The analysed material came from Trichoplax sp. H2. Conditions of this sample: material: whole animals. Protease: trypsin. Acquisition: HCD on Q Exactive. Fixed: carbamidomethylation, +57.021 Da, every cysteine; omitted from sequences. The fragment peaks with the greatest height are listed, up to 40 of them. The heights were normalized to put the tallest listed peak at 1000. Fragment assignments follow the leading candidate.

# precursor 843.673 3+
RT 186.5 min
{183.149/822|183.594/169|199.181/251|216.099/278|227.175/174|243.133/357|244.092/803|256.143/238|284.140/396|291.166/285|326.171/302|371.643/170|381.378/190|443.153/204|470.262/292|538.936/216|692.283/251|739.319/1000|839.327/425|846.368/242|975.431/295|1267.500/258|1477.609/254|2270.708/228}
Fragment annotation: 739.319 is y_14^2+ | 244.092 is b_2 | 839.327 is y_7 | 284.140 is internal-PW | 326.171 is internal-PID | 216.099 is a_2 | 1267.500 is y_12 | 1477.609 is y_14 | 692.283 is y_6 | 846.368 is y_8-CH4SO | 256.143 is internal-PW-CO
Candidates:
1. NEYSDCPWPIDGGQAM[Oxidation]NSDSNR: 0.60
Neutral mass: 2527.997 Da